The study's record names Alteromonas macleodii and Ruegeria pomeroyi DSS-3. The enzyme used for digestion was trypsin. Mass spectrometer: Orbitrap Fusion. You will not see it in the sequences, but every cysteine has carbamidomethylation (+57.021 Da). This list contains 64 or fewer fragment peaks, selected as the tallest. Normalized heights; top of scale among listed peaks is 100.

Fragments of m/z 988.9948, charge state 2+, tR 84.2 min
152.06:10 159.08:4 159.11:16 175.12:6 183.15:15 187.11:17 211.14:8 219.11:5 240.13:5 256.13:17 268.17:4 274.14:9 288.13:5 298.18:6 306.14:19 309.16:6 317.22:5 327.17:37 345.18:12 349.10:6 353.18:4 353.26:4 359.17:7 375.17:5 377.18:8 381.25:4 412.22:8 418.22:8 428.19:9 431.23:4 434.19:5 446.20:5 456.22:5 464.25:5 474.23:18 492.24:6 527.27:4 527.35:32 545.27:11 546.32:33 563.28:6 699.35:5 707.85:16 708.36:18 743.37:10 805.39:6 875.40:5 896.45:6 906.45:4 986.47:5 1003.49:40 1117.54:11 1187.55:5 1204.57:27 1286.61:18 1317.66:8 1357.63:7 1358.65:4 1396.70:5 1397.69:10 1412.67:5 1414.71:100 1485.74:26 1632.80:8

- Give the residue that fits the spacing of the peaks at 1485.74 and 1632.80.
  The gap is 147.06, which matches phenylalanine (F), residue mass 147.07.

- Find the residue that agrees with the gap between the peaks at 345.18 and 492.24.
  The step is 147.06; phenylalanine (F) has residue mass 147.07 and matches it.

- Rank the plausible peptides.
  - SVSAFAPISNPTGSDWGRK 0.99

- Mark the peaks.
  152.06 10 unassigned
159.08 4 internal-SA
159.11 16 a2
175.12 6 unassigned
183.15 15 internal-PI-CO
187.11 17 b2
211.14 8 internal-PI
219.11 5 internal-AF
240.13 5 unassigned
256.13 17 b3-H2O
268.17 4 unassigned
274.14 9 b3
288.13 5 internal-SAF-H2O
298.18 6 internal-PIS
306.14 19 internal-SAF
309.16 6 unassigned
317.22 5 unassigned
327.17 37 b4-H2O
345.18 12 b4
349.10 6 unassigned
353.18 4 unassigned
353.26 4 unassigned
359.17 7 unassigned
375.17 5 unassigned
377.18 8 internal-SAFA
381.25 4 unassigned
412.22 8 internal-PISN
418.22 8 unassigned
428.19 9 unassigned
431.23 4 unassigned
434.19 5 unassigned
446.20 5 unassigned
456.22 5 unassigned
464.25 5 a5
474.23 18 b5-H2O
492.24 6 b5
527.27 4 unassigned
527.35 32 unassigned
545.27 11 b6-H2O
546.32 33 y4
563.28 6 b6
699.35 5 y13-NH3^2
707.85 16 y13^2
708.36 18 y13^2 M+1
743.37 10 y14^2
805.39 6 y7
875.40 5 unassigned
896.45 6 unassigned
906.45 4 y8
986.47 5 y9-NH3
1003.49 40 y9
1117.54 11 y10
1187.55 5 y11-NH3
1204.57 27 y11
1286.61 18 unassigned
1317.66 8 y12
1357.63 7 unassigned
1358.65 4 unassigned
1396.70 5 y13-H2O
1397.69 10 y13-NH3
1412.67 5 unassigned
1414.71 100 y13
1485.74 26 y14
1632.80 8 y15

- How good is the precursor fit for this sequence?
  Against the calculated m/z of 988.9949, the error is -0.1 ppm.

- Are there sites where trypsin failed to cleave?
  Missed after R18; count 1.

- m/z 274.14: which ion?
  The m/z 274.14 peak is b3, meaning the first 3 residues (SVS), charge 1+.